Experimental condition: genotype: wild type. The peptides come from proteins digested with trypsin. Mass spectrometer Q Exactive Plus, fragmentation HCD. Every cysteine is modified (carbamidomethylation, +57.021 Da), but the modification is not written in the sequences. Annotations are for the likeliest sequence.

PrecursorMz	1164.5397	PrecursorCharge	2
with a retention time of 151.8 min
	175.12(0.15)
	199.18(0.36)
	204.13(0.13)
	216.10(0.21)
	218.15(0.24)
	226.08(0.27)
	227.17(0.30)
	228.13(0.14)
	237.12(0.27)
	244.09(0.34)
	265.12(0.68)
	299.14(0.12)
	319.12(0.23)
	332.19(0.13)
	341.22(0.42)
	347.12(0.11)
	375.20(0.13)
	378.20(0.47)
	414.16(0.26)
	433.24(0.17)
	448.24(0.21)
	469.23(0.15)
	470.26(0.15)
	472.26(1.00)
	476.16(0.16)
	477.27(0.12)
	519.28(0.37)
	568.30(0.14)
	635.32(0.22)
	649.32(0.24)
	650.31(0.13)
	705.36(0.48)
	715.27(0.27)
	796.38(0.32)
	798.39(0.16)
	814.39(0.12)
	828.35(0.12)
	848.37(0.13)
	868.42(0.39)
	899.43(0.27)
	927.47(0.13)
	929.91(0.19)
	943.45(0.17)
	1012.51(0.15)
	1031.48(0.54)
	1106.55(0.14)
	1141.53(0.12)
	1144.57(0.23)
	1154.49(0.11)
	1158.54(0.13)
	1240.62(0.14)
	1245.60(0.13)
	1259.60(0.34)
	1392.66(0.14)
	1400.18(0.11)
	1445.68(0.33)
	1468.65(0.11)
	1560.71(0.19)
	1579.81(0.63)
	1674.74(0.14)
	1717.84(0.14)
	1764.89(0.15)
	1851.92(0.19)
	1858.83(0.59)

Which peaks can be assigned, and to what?
y(2) (218.15), y(4) (448.24), y(5) (519.28), y(6) (705.36), y(7) (868.42), y(8) (1031.48), y(9) (1144.57), y(10) (1259.60), y(11) (1445.68), y(12) (1560.71), y(13) (1674.74), y(15) (1858.83), y(15)++ (929.91), b(2) (227.17), b(3) (341.22), b(4) (470.26), a(2) (199.18), int. PSN (299.14), int. PSND (414.16), int. PSNDWD (715.27)

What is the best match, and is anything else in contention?
LINEPSNDWDIYYWATEAK
P(correct): 0.99
Lower-ranked matches: n/a

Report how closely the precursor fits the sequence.
-4.2 ppm, based on a calculated m/z of 1164.5446.

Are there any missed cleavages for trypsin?
None were missed.